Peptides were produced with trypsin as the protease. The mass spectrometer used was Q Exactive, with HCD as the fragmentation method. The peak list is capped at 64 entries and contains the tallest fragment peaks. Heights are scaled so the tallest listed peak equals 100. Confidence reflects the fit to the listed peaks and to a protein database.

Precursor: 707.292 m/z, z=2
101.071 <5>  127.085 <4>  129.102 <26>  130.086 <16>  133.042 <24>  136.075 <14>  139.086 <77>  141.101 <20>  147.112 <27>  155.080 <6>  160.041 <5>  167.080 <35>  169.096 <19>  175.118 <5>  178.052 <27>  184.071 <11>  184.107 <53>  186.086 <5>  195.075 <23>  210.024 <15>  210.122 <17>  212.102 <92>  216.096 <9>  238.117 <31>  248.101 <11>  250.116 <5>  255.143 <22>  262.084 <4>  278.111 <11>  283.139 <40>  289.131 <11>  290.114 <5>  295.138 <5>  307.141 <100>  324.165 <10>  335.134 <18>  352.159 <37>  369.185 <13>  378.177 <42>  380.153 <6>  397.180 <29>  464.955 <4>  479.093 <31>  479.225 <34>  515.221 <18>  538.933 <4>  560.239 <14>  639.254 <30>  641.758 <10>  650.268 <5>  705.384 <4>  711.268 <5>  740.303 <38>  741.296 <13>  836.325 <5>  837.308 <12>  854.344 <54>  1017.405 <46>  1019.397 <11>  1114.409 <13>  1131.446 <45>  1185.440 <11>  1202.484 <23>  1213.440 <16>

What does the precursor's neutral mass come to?
1412.569 Da; that is (m/z − 1.00728) times 2.

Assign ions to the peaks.
129.102 y1-H2O; 130.086 y1-NH3; 133.042 Imm-C(cam); 136.075 Imm-Y; 141.101 PA-CO internal; 147.112 y1; 169.096 PA internal; 184.107 a2; 186.086 AN internal; 212.102 b2; 216.096 NT internal; 250.116 NY-CO internal; 255.143 a3; 262.084 TC[+57.0215] internal; 278.111 NY internal; 283.139 b3; 289.131 y2-H2O; 290.114 y2-NH3; 307.141 y2; 369.185 a4; 378.177 y3; 380.153 b4-NH3; 397.180 b4; 479.225 y4; 560.239 b5; 639.254 y5; 641.758 y11-NH3²⁺; 650.268 y11²⁺; 740.303 y6; 836.325 y7-H2O; 854.344 y7; 1017.405 y8; 1131.446 y9; 1202.484 y10

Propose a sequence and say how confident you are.
[+57.0215]-GPANYNTC[+57.0215]TAC[+57.0215]K - good, 85%

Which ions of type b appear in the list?
b2, b3, b4 and b5.